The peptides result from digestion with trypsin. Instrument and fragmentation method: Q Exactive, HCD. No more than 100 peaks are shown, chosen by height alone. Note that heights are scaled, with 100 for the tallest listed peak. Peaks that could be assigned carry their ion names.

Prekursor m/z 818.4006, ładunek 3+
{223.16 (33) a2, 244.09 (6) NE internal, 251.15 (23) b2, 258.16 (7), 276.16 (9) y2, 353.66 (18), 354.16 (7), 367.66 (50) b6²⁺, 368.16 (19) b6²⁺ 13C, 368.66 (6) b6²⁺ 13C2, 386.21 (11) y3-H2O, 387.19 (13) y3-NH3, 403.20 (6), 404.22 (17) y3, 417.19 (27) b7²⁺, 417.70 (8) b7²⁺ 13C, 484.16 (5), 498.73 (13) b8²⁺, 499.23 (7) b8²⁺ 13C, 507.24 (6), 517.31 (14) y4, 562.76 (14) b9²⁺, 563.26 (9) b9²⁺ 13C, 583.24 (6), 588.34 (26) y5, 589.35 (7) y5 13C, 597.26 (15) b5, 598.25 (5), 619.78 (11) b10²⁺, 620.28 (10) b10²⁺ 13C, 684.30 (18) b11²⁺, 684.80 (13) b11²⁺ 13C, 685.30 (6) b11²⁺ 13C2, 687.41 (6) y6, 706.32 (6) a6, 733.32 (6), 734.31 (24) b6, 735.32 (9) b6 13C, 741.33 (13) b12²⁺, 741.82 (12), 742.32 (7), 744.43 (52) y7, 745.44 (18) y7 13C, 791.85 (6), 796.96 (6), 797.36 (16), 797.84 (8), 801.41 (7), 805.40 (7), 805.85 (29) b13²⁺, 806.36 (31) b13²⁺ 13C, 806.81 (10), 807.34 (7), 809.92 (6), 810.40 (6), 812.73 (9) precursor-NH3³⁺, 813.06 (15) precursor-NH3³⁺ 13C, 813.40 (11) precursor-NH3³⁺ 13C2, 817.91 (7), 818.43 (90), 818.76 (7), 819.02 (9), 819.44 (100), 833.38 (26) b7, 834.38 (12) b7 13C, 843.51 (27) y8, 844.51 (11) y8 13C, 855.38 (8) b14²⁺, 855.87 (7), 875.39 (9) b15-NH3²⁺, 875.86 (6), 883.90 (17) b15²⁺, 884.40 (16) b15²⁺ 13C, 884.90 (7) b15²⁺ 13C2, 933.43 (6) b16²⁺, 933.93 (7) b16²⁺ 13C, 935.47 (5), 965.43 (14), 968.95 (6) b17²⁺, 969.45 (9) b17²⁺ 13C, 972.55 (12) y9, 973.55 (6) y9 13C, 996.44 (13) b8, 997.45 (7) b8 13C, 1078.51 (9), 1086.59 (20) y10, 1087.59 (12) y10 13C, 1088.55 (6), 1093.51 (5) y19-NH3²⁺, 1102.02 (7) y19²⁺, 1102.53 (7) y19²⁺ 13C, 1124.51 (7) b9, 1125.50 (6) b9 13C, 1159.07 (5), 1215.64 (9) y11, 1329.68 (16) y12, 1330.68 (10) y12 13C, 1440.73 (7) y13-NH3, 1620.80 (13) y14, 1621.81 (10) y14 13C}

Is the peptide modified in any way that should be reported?
Yes, the following: carbamidomethylation on C4.

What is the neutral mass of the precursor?
By the relation M = (m/z − 1.00728) × 3, M is 2452.180 Da.

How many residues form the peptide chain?
21 residues.

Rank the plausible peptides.
HIDC[Carbamidomethyl]AHVYQNENEVGVAIQEK, confident

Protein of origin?
Aldo-keto reductase family 1 member B1 (AKR1B1, P15121), residues 42 to 62.